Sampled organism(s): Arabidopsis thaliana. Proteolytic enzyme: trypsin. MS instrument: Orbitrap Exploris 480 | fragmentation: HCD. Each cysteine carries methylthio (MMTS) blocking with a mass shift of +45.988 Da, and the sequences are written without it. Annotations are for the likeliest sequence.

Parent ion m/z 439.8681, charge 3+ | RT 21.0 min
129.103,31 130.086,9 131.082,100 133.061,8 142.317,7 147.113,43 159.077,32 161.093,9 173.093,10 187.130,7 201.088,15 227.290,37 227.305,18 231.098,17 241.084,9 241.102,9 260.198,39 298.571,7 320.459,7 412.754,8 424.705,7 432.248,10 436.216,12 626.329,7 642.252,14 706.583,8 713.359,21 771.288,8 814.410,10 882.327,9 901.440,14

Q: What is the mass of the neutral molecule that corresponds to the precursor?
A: 1316.582 Da, the result of (m/z minus 1.00728) times 3.

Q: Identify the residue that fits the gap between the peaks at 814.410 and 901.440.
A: A residue mass of 87.032, that of serine (S), matches the observed gap of 87.030.

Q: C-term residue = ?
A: That is lysine (K).

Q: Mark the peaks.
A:
y1-H2O+	129.103
y1-NH3+	130.086
a2+	131.082
y1+	147.113
b2+	159.077
int(AE-CO)	173.093
int(AE)	201.088
y2+	260.198
y4+	432.248
y6+	626.329
y7+	713.359
y8+	814.410
y9+	901.440

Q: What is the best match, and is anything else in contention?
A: SAEESTSGHGDIK
How sure: firm, 99%

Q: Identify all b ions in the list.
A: b2.

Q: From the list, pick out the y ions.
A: y1, y2, y4, y6, y7, y8 and y9.

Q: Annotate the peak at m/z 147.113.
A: m/z 147.113 = y1+; the last residue (K), charge 1+.

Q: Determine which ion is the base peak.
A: Ion: a2+. m/z: 131.082. Corresponds to the first 2 residues (SA), charge 1+, minus CO.